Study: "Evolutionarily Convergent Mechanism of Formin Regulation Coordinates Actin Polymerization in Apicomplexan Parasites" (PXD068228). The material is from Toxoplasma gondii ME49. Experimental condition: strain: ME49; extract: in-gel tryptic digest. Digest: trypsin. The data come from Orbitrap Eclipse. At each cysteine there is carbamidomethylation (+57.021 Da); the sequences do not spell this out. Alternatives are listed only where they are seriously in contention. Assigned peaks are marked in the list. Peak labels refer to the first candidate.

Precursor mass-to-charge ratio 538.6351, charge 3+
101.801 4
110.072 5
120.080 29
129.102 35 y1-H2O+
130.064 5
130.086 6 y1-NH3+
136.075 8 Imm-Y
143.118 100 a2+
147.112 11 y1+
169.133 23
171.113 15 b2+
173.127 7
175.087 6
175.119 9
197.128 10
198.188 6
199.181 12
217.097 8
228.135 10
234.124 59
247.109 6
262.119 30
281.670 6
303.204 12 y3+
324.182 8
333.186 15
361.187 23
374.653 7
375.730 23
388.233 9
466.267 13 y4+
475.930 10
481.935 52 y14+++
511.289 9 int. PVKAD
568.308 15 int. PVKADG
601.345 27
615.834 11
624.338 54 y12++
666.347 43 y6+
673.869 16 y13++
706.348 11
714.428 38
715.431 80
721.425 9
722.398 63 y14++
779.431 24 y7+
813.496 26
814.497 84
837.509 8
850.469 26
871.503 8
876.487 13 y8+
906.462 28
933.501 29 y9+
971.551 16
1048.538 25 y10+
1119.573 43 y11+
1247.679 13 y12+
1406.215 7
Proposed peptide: GIPVKADGPLEAYGVK, confident, 99%
PTMs: none; Matched intensity: 46%; Bonds covered: 12 of 15; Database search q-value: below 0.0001; Source protein: Enoyl-CoA reductase (H2D5N5); Species: Toxoplasma gondii; Stretches of unproven order: G1-I2, E11-A12, G14-V15